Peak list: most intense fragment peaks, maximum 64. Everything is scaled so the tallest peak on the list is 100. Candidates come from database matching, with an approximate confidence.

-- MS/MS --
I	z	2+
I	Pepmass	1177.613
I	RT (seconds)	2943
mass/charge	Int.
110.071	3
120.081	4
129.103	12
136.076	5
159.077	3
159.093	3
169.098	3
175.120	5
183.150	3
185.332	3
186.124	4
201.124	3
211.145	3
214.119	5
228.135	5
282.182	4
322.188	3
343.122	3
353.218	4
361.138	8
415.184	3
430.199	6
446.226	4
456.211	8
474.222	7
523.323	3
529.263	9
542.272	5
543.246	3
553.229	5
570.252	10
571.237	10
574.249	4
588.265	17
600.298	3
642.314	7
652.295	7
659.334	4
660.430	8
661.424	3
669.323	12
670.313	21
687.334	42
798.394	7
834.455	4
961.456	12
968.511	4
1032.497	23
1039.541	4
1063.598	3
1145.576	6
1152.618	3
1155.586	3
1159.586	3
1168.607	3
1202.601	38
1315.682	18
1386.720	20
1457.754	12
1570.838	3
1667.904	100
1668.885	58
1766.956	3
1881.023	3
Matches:
1) SASDLNVPLAAIGIAYQQGYFR - 0.99
Modified residues: none
Theoretical neutral mass: 2353.2066 Da
Share of listed intensity explained: 76%
Backbone bonds with an ion: 17 of 21
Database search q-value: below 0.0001
Protein: glycogen phosphorylase (DVU_2349, Q729K1)
Position in protein: 138-159
Organism: Nitratidesulfovibrio vulgaris
Precursor neutral mass: 2353.211 Da
Order not fixed by the main ion series: S1-A2, S3-D4, G19-Y20
Peak labels: y1 at 175.120 | y2 at 322.188 | y4 at 542.272 | y6 at 798.394 | y7 at 961.456 | y8 at 1032.497 | y9 at 1145.576 | y10 at 1202.601 | y11 at 1315.682 | y12 at 1386.720 | y13 at 1457.754 | y14 at 1570.838 | y15 at 1667.904 | y15 2+ at 834.455 | y16 at 1766.956 | y17 at 1881.023 | b2 at 159.077 | b4 at 361.138 | b5 at 474.222 | b6 at 588.265 | b7 at 687.334 | b10 at 968.511 | b11 at 1039.541 | b12 at 1152.618 | b4-H2O at 343.122 | b5-H2O at 456.211 | b6-H2O at 570.252 | b6-NH3 at 571.237 | b7-H2O at 669.323 | b7-NH3 at 670.313 | a5 at 446.226 | a7 at 659.334 | prec-H2O 2+ at 1168.607 | internal PL-CO at 183.150 | internal NV-CO at 186.124 | internal PL at 211.145 | internal NV at 214.119 | internal LN at 228.135 | internal PLA at 282.182 | internal PLAA at 353.218 | internal PLAAIG at 523.323 | Imm-F at 120.081 | Imm-Y at 136.076

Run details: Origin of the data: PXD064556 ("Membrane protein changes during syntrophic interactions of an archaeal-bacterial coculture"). The study covers Nitratidesulfovibrio vulgaris str. Hildenborough and Methanococcus maripaludis S2. The proteins had been digested by trypsin. Peptides were fragmented with HCD and the spectra were recorded on Orbitrap Exploris 480.